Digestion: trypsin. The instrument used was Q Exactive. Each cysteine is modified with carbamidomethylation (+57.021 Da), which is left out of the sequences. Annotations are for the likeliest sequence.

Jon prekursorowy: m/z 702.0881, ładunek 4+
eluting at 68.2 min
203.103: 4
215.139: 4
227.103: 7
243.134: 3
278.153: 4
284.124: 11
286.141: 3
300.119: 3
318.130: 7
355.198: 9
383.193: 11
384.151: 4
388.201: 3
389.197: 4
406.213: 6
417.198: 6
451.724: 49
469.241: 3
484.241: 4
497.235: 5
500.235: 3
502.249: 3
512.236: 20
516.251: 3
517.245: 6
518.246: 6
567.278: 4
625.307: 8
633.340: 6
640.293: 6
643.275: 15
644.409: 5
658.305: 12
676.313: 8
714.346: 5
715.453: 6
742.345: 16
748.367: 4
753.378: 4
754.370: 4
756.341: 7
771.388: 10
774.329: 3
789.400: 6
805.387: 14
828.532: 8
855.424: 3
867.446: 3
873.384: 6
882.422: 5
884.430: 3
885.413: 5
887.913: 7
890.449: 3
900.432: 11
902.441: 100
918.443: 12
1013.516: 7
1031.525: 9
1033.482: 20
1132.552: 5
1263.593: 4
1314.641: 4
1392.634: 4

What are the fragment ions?
203.103 b2; 215.139 internal TI; 227.103 internal PE; 243.134 internal IE; 278.153 y2; 284.124 internal PEG; 286.141 internal EGV; 300.119 b3-H2O; 318.130 b3; 383.193 internal PEGV; 384.151 internal PGDN; 388.201 y3-H2O; 389.197 a4; 406.213 y3; 417.198 b4; 451.724 y8++; 497.235 internal PGDNI; 500.235 b5-H2O; 512.236 internal PEGVE; 517.245 y9++; 518.246 b5; 633.340 y5; 643.275 internal PEGVEM; 658.305 b7-H2O; 676.313 b7; 748.367 y6; 771.388 b8-H2O; 789.400 b8; 805.387 y7; 884.430 y8-H2O; 885.413 y8-NH3; 887.913 y16++; 890.449 a9; 900.432 b9-H2O; 902.441 y8; 918.443 b9; 1013.516 b10-H2O; 1031.525 b10; 1033.482 y9; 1132.552 y10; 1263.593 y11; 1314.641 b13; 1392.634 y12

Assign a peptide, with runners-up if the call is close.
{"TTDVTGTIELPEGVEMVMPGDNIQMK": 0.99}

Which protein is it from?
Elongation factor Tu 2 (tuf2, Q7MYE8), residues 335 to 360; number of other genes with the same peptide: 1.